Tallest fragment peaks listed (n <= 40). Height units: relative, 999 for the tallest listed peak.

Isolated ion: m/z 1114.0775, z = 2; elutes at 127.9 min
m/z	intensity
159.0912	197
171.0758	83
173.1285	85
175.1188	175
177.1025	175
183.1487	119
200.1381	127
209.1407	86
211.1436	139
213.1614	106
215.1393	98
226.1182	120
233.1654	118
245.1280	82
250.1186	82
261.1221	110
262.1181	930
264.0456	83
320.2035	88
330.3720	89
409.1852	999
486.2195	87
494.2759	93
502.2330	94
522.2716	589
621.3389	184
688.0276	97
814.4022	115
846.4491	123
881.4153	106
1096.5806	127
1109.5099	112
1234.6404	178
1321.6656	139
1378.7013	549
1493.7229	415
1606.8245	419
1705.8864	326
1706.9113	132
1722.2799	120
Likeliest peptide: [Carbamidomethyl]-FGFIVIDGSGALFGTLQGNTR - moderate
Neutral mass: 2226.140 Da
Matched peaks:
159.0912	197	unknown
171.0758	83	unknown
173.1285	85	unknown
175.1188	175	y1
177.1025	175	a1
183.1487	119	unknown
200.1381	127	unknown
209.1407	86	unknown
211.1436	139	unknown
213.1614	106	internal IV
215.1393	98	internal TL
226.1182	120	unknown
233.1654	118	unknown
245.1280	82	unknown
250.1186	82	unknown
261.1221	110	unknown
262.1181	930	b2
264.0456	83	unknown
320.2035	88	unknown
330.3720	89	unknown
409.1852	999	b3
486.2195	87	unknown
494.2759	93	a4
502.2330	94	unknown
522.2716	589	b4
621.3389	184	b5
688.0276	97	unknown
814.4022	115	unknown
846.4491	123	y8
881.4153	106	unknown
1096.5806	127	unknown
1109.5099	112	unknown
1234.6404	178	b12
1321.6656	139	y13
1378.7013	549	y14
1493.7229	415	y15
1606.8245	419	y16
1705.8864	326	y17
1706.9113	132	unknown
1722.2799	120	unknown

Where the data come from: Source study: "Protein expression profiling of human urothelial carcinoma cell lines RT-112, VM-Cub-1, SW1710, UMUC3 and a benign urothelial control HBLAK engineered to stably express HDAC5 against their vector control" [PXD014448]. Sample species: Homo sapiens. Experimental condition: strain: UM-UC-3; material: cultured cells; genotype: HDAC5 overexpression (lentiviral); health: urothelial carcinoma; medium: DMEM GlutaMAX with 10% fetal calf serum. Proteolysis was carried out with trypsin. Mass spectrometer Q Exactive, fragmentation HCD.